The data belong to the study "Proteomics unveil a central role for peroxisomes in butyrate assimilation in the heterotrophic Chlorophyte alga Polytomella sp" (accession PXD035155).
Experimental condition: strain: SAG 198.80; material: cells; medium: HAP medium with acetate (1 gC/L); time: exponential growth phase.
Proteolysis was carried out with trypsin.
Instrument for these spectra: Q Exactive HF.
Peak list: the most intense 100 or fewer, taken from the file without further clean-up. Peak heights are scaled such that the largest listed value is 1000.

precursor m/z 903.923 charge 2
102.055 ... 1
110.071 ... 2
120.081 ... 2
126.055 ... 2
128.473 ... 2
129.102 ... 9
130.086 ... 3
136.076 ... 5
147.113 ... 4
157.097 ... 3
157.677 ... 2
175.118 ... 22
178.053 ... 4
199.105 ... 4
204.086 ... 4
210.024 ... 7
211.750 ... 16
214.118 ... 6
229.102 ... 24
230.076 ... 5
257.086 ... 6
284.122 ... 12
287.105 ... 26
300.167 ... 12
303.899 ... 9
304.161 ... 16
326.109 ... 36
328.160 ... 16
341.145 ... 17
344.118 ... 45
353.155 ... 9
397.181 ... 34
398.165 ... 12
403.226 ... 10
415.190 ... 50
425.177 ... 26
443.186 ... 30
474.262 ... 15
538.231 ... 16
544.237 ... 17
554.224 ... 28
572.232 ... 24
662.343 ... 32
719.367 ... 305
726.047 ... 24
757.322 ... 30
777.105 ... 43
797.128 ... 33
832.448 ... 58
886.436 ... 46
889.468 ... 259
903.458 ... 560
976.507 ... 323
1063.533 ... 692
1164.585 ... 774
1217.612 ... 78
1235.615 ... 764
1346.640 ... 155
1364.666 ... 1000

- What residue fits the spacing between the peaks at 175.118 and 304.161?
  They sit 129.043 apart, and that matches glutamate (E) (residue mass 129.043).

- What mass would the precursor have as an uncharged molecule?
  1805.831 Da, the result of (m/z minus 1.00728) times 2.

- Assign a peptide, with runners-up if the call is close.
  #1 DGGGGVEATSSGIGSTAVER [0.99]

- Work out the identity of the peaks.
  1364.666 (y14); 1164.585 (y12); 1235.615 (y13); 1063.533 (y11); 976.507 (y10); 719.367 (y7); 889.468 (y9); 1346.640 (y14-H2O); 1217.612 (y13-H2O); 832.448 (y8); 415.190 (a6); 344.118 (b5); 326.109 (b5-H2O); 662.343 (y6); 443.186 (b6); 554.224 (b7-H2O); 425.177 (b6-H2O); 572.232 (b7); 175.118 (y1); 544.237 (a7); 304.161 (y2); 474.262 (y4); 403.226 (y3); 129.102 (int(GV-CO)); 214.118 (int(GGV)); 230.076 (b3); 157.097 (int(GV)); 102.055 (E immonium)

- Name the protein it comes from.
  Uncharacterized protein (PPAR00522_LOCUS12809, A0A7S0YHT3, Polytomella parva), residues 7 to 26.

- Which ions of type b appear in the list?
  b3, b5, b6 and b7.